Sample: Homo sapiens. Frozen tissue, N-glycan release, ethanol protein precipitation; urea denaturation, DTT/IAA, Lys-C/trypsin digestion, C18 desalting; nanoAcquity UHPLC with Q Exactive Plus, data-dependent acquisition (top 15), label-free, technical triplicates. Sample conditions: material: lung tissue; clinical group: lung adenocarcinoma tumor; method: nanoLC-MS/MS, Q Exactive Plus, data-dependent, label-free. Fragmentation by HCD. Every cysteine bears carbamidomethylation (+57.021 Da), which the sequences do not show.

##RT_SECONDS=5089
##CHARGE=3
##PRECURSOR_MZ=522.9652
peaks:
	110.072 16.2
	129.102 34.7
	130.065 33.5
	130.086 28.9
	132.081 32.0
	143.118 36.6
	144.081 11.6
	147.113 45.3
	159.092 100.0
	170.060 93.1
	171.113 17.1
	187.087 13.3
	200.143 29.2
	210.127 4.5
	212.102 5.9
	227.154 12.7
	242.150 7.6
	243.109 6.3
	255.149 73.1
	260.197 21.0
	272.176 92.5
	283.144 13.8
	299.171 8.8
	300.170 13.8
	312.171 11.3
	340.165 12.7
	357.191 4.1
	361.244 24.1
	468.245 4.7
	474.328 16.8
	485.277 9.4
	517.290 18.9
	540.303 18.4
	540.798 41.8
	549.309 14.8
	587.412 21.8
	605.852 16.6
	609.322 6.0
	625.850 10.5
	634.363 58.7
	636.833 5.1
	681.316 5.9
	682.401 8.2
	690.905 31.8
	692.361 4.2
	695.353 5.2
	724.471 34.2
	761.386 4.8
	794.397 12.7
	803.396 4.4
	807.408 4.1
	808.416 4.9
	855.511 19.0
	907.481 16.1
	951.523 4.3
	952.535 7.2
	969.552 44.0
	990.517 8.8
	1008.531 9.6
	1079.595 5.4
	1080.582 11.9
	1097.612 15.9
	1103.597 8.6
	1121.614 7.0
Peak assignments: 147.113 (y1 +K); 260.197 (y2 +L); 361.244 (y3 +T); 474.328 (y4 +L); 587.412 (y5 +L); 724.471 (y6 +H); 855.511 (y7 +M); 969.552 (y8 +N); 485.277 (y8²⁺); 1097.612 (y9 +Q); 549.309 (y9²⁺); 605.852 (y10²⁺ +L); 634.363 (y11²⁺ +G); 690.905 (y12²⁺ +L); 300.170 (b2 +WL); 357.191 (b3 +G); 129.102 (y1-H2O); 130.086 (y1-NH3); 952.535 (y8-NH3); 1079.595 (y9-H2O); 1080.582 (y9-NH3); 540.303 (y9-H2O²⁺); 540.798 (y9-NH3²⁺); 625.850 (y11-NH3²⁺); 695.353 (b6-NH3); 272.176 (a2); 517.290 (parent-NH3³⁺); 143.118 (internal-LG-CO); 171.113 (internal-LG); 242.150 (internal-LQ); 243.109 (internal-QN); 299.171 (internal-GLQ); 110.072 (immonium H); 159.092 (immonium W)
Call: WLGLQNMHLLTLK 99%
Mods: none; Elemental formula: C73H119N19O17S; Calculated monoisotopic mass: 1565.8752 Da; Mass error: -0.9 ppm; Share of listed intensity explained: 65%; Backbone bonds with an ion: 12 of 12; Taxon: Homo sapiens; Observed mass: 1565.874 Da; Order taken from the database: none